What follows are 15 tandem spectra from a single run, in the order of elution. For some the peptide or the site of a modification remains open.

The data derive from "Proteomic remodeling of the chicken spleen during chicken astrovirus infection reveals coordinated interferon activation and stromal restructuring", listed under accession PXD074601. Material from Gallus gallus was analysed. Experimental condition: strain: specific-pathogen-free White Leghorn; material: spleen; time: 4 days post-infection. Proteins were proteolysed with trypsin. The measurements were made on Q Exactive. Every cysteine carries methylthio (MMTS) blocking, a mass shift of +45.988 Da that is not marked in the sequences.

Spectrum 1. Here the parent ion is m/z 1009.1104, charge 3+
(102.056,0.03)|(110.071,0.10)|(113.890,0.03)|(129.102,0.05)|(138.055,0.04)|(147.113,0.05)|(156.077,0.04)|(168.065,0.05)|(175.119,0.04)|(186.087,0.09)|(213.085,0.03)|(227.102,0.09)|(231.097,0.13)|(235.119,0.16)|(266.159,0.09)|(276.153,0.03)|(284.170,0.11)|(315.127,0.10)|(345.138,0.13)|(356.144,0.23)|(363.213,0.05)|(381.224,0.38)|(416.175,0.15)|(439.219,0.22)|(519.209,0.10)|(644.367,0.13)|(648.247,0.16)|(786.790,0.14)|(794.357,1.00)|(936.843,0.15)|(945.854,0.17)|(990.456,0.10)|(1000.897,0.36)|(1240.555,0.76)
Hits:
#1 TENAEPPPHGPGGPGGGGGAGAGGAENYDDPHK selected as M+1 (toss-up, 60%)
Fragment ions: 102.056 = Imm-E, 110.071 = Imm-H, 129.102 = y1-18, 147.113 = y1, 186.087 = GGA internal, 213.085 = b2-18, 231.097 = b2, 266.159 = y2-18, 284.170 = y2, 315.127 = ENA internal, 345.138 = b3, 363.213 = y3-18, 381.224 = y3, 416.175 = b4, 1240.555 = y28^2+

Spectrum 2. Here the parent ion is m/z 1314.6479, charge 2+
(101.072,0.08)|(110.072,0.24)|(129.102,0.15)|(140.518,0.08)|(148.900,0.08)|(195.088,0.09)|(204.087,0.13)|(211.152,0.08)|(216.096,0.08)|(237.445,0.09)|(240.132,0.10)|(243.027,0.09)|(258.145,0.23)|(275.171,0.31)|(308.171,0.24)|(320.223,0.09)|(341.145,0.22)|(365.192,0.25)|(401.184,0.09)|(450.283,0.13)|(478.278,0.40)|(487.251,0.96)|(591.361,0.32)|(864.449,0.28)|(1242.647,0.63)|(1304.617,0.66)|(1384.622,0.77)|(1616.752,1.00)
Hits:
#1 LGHGLLSGEYSKPASAEGEQQPDQK selected as M+2 (very likely, 90%)
Fragment ions: 101.072 = Imm-Q, 110.072 = Imm-H, 129.102 = y1-18, 195.088 = GH internal, 258.145 = y2-17, 275.171 = y2, 308.171 = b3, 341.145 = QPD internal, 365.192 = b4, 450.283 = a5, 478.278 = b5, 487.251 = y4, 591.361 = b6, 864.449 = b9, 1242.647 = b12, 1304.617 = p-18^2+, 1384.622 = y13

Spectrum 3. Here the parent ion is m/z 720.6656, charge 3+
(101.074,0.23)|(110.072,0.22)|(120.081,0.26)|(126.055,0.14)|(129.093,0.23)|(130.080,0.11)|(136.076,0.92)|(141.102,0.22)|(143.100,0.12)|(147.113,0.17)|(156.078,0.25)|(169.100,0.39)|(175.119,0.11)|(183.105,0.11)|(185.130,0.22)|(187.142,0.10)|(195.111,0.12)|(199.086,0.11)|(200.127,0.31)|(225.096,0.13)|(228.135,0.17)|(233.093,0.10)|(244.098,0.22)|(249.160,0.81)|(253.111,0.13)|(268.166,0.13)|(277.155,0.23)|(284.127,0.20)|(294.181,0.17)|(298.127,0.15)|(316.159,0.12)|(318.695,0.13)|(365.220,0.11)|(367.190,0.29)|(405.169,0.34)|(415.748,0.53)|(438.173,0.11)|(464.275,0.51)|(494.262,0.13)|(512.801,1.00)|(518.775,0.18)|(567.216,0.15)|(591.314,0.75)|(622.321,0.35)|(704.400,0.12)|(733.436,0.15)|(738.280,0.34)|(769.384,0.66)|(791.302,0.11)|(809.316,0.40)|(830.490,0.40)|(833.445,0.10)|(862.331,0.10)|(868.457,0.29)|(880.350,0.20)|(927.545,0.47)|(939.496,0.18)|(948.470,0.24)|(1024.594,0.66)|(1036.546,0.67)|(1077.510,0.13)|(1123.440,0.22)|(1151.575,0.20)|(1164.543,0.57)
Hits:
#1 N(deam)HNAEGNAAQDPAVFGAEFAK selected as M+1 (toss-up, 60%)
#2 NHN(deam)AEGNAAQDPAVFGAEFAK selected as M+1 (long shot, 30%)
Fragment ions under the best match: 110.072 = Imm-H, 120.081 = Imm-F, 147.113 = y1, 225.096 = a2, 268.166 = PAV internal, 365.220 = y3, 438.173 = b4, 494.262 = y4, 518.775 = y10^2+, 567.216 = b5, 622.321 = y6, 738.280 = b7, 769.384 = y7, 791.302 = b8-18, 809.316 = b8, 868.457 = y8, 880.350 = b9, 939.496 = y9, 1036.546 = y10, 1123.440 = b11, 1151.575 = y11

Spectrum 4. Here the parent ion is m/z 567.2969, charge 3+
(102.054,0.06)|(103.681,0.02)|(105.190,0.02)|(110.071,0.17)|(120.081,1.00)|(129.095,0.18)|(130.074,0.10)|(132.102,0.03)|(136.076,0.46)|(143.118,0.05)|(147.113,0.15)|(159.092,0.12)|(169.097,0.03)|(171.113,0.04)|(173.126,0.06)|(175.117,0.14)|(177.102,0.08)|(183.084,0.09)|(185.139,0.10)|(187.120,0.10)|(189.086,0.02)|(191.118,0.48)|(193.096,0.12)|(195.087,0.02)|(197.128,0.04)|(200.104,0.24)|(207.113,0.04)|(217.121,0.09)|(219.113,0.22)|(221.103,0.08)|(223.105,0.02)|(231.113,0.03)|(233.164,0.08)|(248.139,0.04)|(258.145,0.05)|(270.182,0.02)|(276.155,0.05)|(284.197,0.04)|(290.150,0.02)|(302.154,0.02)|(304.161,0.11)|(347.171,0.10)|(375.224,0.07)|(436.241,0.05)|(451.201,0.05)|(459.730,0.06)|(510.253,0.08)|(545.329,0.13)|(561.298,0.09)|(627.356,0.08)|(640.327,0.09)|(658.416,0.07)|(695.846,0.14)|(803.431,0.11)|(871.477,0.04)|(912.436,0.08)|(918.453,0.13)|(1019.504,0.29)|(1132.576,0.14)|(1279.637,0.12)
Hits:
#1 AFAQFLTDEIKEER selected as M+3 (very likely, 90%)
Fragment ions: 102.054 = Imm-E, 120.081 = Imm-F, 175.117 = y1, 191.118 = a2, 200.104 = AQ internal, 219.113 = b2, 258.145 = KE internal, 290.150 = b3, 304.161 = y2, 347.171 = FAQ internal, 459.730 = y7^2+, 510.253 = y8^2+, 561.298 = y4, 640.327 = y10^2+, 695.846 = y11-17^2+, 803.431 = y6, 918.453 = y7, 1019.504 = y8, 1132.576 = y9, 1279.637 = y10

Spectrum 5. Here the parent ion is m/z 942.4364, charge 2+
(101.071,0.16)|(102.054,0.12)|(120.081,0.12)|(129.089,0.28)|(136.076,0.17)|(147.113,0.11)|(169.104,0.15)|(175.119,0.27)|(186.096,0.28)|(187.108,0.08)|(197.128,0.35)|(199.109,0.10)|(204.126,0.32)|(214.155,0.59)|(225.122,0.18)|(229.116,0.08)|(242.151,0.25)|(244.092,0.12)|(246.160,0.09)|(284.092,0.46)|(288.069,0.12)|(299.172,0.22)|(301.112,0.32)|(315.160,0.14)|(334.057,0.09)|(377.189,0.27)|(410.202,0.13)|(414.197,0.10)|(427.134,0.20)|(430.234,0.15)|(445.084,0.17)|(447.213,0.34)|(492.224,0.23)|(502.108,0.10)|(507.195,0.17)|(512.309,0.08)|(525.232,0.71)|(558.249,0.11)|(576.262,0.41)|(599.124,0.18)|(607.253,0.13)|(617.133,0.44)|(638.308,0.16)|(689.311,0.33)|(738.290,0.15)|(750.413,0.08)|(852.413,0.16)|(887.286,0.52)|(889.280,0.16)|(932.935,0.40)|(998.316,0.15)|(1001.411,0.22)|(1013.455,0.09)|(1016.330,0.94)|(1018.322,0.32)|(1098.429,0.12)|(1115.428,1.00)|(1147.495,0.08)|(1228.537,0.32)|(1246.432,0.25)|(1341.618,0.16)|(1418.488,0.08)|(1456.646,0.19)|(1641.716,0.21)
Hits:
#1 QLGQDLINCYIENEGK selected as M+1 (near certain, 99%)
Fragment ions: 101.071 = a1, 102.054 = Imm-E, 136.076 = Imm-Y, 147.113 = y1, 187.108 = y2-17, 214.155 = a2, 225.122 = b2-17, 242.151 = b2, 244.092 = QD internal, 299.172 = b3, 301.112 = GQD internal, 315.160 = y3-18, 410.202 = b4-17, 414.197 = LGQD internal, 447.213 = y4, 525.232 = b5-17, 558.249 = y5-18, 576.262 = y5, 638.308 = b6-17, 750.413 = b7-18, 852.413 = y7, 932.935 = p-18^2+, 1001.411 = y8, 1013.455 = b9-18, 1098.429 = y9-17, 1228.537 = y10, 1341.618 = y11, 1456.646 = y12, 1641.716 = y14

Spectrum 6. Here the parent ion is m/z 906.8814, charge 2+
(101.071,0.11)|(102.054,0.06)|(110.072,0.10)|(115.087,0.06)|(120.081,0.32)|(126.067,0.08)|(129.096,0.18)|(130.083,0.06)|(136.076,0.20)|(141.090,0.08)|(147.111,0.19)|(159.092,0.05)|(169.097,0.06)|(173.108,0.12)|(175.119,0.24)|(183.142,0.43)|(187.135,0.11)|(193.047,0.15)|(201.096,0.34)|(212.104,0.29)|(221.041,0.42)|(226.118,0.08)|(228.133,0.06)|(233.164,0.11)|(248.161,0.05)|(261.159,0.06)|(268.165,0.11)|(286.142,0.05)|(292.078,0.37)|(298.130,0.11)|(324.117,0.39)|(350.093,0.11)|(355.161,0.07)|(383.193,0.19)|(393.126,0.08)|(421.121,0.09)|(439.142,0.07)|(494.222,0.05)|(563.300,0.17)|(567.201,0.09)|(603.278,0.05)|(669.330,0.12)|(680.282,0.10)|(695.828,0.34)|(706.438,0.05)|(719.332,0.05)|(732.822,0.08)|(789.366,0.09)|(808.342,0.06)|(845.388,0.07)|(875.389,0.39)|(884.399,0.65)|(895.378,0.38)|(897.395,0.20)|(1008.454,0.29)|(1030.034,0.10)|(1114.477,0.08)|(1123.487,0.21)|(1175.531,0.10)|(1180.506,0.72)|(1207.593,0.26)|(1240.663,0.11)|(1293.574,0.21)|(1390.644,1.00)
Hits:
#1 ACAEPLGDLSQLQDCR selected as M+2 (near certain, 99%)
Fragment ions: 101.071 = Imm-Q, 102.054 = Imm-E, 175.119 = y1, 193.047 = a2, 221.041 = b2, 268.165 = PLG internal, 286.142 = LGD internal, 292.078 = b3, 324.117 = y2, 383.193 = PLGD internal, 393.126 = a4, 421.121 = b4, 439.142 = y3, 567.201 = y4, 680.282 = y5, 695.828 = y12^2+, 808.342 = y6, 895.378 = y7, 1008.454 = y8, 1123.487 = y9, 1180.506 = y10, 1390.644 = y12

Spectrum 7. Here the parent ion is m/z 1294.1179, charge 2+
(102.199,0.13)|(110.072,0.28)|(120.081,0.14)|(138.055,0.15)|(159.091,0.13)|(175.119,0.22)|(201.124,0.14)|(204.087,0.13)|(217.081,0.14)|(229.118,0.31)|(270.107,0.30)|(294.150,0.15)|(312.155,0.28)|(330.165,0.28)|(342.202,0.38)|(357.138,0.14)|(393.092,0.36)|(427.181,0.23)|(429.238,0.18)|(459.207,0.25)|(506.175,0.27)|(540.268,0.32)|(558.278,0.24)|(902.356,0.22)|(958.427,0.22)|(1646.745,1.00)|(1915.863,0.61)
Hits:
#1 VELSEIPGDPGSDYINASYIDGFK selected as M+1 (very likely, 90%)
Fragment ions: 120.081 = Imm-F, 201.124 = a2, 217.081 = SE internal, 229.118 = b2, 270.107 = PGD internal, 312.155 = ELS-18 internal, 330.165 = ELS internal, 342.202 = b3, 357.138 = DPGS internal, 429.238 = b4, 459.207 = ELSE internal, 540.268 = b5-18, 558.278 = b5, 958.427 = y18^2+, 1646.745 = y15, 1915.863 = y18

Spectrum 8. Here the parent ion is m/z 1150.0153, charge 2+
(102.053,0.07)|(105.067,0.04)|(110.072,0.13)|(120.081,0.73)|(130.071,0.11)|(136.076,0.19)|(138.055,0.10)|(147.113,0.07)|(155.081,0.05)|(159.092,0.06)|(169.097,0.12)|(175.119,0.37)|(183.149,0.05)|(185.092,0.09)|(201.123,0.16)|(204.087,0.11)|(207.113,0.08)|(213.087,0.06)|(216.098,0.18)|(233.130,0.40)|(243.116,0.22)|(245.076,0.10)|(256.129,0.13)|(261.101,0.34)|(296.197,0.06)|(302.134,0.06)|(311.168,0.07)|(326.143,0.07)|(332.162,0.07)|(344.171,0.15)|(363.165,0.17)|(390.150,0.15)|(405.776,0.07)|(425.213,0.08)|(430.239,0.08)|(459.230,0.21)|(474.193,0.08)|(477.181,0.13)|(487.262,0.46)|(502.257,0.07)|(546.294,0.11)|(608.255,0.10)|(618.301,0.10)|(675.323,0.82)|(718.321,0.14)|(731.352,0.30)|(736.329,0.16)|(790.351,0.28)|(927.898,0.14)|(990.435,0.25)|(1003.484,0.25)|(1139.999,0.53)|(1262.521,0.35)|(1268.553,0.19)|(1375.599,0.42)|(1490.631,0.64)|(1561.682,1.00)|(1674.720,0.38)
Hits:
#1 EMFSQLADLDDELDGMGPTGR selected as M+2 (near certain, 99%)
Fragment ions: 102.053 = a1, 120.081 = Imm-F, 155.081 = GP internal, 175.119 = y1, 216.098 = SQ internal, 245.076 = DE internal, 256.129 = GPT internal, 363.165 = FSQ internal, 390.150 = b3-18, 430.239 = y4, 477.181 = b4-18, 487.262 = y5, 618.301 = y6, 675.323 = y7, 718.321 = b6-18, 736.329 = b6, 790.351 = y8, 1139.999 = p-18^2+, 1262.521 = y12, 1375.599 = y13, 1490.631 = y14, 1561.682 = y15

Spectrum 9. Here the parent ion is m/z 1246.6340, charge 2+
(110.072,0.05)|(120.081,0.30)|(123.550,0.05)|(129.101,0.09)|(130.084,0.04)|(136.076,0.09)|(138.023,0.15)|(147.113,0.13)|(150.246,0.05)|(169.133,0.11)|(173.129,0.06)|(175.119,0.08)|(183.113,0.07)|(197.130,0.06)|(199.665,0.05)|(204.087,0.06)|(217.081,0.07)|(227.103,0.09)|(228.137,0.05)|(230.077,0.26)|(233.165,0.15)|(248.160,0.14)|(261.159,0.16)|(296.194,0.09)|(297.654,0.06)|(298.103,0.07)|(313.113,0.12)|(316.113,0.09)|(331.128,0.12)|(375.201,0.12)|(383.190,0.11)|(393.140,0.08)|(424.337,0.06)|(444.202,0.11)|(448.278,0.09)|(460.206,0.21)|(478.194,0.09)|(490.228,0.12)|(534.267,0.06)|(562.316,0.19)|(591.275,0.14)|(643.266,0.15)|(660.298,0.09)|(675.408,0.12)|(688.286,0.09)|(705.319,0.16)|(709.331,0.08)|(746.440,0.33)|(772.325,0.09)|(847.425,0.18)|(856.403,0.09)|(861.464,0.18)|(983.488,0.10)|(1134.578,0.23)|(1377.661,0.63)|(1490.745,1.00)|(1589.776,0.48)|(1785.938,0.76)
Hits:
#1 LFNDTNPVVLNESWDALNSITK selected as M+2 (near certain, 99%)
Fragment ions: 120.081 = Imm-F, 129.101 = y1-18, 130.084 = y1-17, 147.113 = y1, 169.133 = PV-28 internal, 197.130 = PV internal, 217.081 = DT internal, 230.077 = ND internal, 233.165 = a2, 248.160 = y2, 261.159 = b2, 296.194 = PVV internal, 375.201 = b3, 448.278 = y4, 478.194 = FNDT internal, 490.228 = b4, 562.316 = y5, 591.275 = b5, 675.408 = y6, 688.286 = b6-17, 705.319 = b6, 746.440 = y7, 861.464 = y8, 983.488 = b9-17, 1134.578 = y10, 1377.661 = y12, 1490.745 = y13, 1785.938 = y16

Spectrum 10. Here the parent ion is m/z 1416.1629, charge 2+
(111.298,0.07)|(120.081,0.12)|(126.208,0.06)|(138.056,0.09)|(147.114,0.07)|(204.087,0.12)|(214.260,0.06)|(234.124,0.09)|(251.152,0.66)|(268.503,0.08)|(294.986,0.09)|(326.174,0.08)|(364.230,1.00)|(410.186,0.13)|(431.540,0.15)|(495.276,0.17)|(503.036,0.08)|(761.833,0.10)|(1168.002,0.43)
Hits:
#1 IHIMPPEFSACPLNTDEDVNNWLK selected as M+2 (toss-up, 60%)
Fragment ions: 120.081 = Imm-F, 147.114 = y1, 251.152 = b2, 364.230 = b3, 495.276 = b4, 1168.002 = y20^2+

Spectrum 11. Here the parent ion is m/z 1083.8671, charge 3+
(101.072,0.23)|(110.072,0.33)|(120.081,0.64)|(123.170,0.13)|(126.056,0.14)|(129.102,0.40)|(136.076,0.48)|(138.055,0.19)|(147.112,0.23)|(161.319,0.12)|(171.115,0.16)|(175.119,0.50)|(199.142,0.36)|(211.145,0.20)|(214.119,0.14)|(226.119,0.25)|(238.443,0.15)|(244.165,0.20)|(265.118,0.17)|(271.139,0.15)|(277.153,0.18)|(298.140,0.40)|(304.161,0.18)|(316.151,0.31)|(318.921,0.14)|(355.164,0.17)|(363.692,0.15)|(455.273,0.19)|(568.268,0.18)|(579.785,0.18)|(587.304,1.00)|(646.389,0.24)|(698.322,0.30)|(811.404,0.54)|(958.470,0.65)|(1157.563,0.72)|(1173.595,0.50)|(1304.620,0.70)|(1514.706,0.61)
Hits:
#1 RGIQYLQEQGMLGSTAEDIAQFLHQEER selected as M+2 (very likely, 90%)
Fragment ions: 101.072 = Imm-Q, 110.072 = Imm-H, 120.081 = Imm-F, 136.076 = Imm-Y, 175.119 = y1, 277.153 = YL internal, 304.161 = y2, 455.273 = b4, 587.304 = b10^2+, 698.322 = y5, 811.404 = y6, 958.470 = y7, 1157.563 = y9, 1173.595 = b10, 1304.620 = b11, 1514.706 = y12

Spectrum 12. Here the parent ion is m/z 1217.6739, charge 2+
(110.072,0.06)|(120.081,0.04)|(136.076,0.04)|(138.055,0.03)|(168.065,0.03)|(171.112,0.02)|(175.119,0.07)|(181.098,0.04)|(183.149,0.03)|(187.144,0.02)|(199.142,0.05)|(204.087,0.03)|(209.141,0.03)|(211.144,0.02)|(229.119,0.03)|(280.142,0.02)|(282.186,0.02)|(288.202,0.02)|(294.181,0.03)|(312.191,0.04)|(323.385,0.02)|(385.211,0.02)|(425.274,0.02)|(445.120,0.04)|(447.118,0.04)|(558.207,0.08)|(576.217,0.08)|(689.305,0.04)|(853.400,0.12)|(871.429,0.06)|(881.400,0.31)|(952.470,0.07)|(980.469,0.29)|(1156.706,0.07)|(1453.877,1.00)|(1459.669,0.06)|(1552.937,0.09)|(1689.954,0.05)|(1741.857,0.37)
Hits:
#1 AELATEEHVPVTPILEGFVILR selected as M+1 (very likely, 90%)
Fragment ions: 110.072 = Imm-H, 120.081 = Imm-F, 175.119 = y1, 183.149 = PI-28 internal, 211.144 = PI internal, 288.202 = y2, 294.181 = TPI-18 internal, 312.191 = TPI internal, 385.211 = b4, 425.274 = TPIL internal, 853.400 = a8, 881.400 = b8, 952.470 = a9, 980.469 = b9, 1156.706 = y10, 1453.877 = y13, 1552.937 = y14

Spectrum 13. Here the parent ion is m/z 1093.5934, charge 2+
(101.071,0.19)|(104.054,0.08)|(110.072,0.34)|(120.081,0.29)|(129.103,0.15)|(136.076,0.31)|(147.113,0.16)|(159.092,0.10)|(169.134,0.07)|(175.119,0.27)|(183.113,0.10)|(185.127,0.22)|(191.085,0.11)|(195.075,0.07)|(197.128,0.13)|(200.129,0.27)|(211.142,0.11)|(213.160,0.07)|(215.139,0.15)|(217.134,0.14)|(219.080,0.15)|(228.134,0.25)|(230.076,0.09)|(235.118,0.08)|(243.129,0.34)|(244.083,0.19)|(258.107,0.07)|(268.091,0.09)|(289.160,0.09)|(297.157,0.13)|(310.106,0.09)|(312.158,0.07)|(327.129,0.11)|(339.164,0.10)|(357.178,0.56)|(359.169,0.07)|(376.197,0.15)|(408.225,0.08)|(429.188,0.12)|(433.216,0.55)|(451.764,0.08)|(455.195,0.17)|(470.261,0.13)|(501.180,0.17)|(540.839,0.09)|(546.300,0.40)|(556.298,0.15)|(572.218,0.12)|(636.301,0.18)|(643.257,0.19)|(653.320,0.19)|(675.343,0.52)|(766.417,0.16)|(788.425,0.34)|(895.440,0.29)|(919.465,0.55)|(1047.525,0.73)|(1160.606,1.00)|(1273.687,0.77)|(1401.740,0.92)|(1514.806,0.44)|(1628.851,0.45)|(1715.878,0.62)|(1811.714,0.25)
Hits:
#1 IENLSNLQLLQMLELGSNR selected as M+1 (near certain, 99%)
Fragment ions: 101.071 = Imm-Q, 104.054 = Imm-M, 175.119 = y1, 215.139 = a2, 228.134 = NL internal, 289.160 = y2, 339.164 = b3-18, 357.178 = b3, 359.169 = y3-17, 376.197 = y3, 433.216 = y4, 470.261 = b4, 546.300 = y5, 653.320 = b6-18, 675.343 = y6, 766.417 = b7-18, 788.425 = y7, 895.440 = b8-17, 919.465 = y8, 1047.525 = y9, 1160.606 = y10, 1273.687 = y11, 1401.740 = y12

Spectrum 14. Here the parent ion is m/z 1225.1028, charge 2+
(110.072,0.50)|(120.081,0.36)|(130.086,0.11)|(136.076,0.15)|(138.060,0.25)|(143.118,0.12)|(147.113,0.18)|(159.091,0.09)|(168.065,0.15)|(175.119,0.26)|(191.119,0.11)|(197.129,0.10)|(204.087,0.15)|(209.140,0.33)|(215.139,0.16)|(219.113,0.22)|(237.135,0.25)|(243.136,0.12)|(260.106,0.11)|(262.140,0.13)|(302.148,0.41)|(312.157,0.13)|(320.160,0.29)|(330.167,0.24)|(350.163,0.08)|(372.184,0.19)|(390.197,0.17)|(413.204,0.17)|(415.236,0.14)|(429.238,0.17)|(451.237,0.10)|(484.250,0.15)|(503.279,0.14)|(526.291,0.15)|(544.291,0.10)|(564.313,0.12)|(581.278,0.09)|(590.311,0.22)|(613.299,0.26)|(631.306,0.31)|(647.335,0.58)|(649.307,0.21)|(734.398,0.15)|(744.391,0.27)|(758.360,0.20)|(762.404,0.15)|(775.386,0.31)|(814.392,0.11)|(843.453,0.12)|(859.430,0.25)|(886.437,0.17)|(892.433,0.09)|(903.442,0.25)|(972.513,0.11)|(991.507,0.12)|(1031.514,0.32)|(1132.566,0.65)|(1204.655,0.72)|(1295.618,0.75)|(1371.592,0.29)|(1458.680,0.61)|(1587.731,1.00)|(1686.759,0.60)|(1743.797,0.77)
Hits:
#1 FATLSELVEYYTQQQGSLQDK selected as M+1 (near certain, 99%)
Fragment ions: 120.081 = Imm-F, 130.086 = y1-17, 136.076 = Imm-Y, 147.113 = y1, 191.119 = a2, 197.129 = TL-18 internal, 215.139 = TL internal, 219.113 = b2, 262.140 = y2, 302.148 = b3-18, 312.157 = LSE-18 internal, 320.160 = b3, 330.167 = LSE internal, 372.184 = y3-18, 390.197 = y3, 415.236 = b4-18, 503.279 = y4, 590.311 = y5, 631.306 = b6-18, 647.335 = y6, 649.307 = b6, 744.391 = b7-18, 758.360 = y7-17, 762.404 = b7, 775.386 = y7, 843.453 = b8-18, 886.437 = y8-17, 903.442 = y8, 972.513 = b9-18, 1031.514 = y9, 1132.566 = y10, 1295.618 = y11, 1458.680 = y12, 1587.731 = y13

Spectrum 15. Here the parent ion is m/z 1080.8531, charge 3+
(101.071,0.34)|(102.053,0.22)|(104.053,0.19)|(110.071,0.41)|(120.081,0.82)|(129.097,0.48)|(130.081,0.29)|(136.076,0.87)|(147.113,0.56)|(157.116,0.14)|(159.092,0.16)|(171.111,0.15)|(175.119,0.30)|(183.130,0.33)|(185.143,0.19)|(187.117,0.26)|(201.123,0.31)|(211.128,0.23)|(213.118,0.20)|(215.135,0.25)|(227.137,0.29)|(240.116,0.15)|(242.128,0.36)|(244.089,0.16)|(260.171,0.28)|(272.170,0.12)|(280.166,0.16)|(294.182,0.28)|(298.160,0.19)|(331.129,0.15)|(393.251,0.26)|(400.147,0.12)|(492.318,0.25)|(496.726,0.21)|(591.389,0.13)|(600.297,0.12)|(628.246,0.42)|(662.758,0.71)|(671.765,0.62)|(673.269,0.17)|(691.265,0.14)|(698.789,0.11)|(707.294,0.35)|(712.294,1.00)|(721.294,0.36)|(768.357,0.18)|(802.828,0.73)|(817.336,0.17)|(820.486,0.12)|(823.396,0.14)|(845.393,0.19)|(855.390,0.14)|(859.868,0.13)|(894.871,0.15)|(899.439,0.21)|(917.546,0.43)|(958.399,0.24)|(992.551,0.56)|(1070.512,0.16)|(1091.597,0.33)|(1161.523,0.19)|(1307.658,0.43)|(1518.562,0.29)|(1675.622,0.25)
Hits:
#1 LTPPTLEEMGHCNSVYLSEVGDTQVVVFK selected as M+2 (likely, 70%)
#2 LTPPTLEEMGHCN(deam)SVYLSEVGDTQVVVFK selected as M+1 (long shot, 20%)
Either deamidation, or the instrument picked a heavier isotope.
Fragment ions under the best match: 101.071 = Imm-Q, 104.053 = Imm-M, 110.071 = Imm-H, 120.081 = Imm-F, 136.076 = Imm-Y, 147.113 = y1, 215.135 = b2, 294.182 = y2, 393.251 = y3, 492.318 = y4, 591.389 = y5, 820.486 = y7, 992.551 = y9, 1091.597 = y10, 1307.658 = y12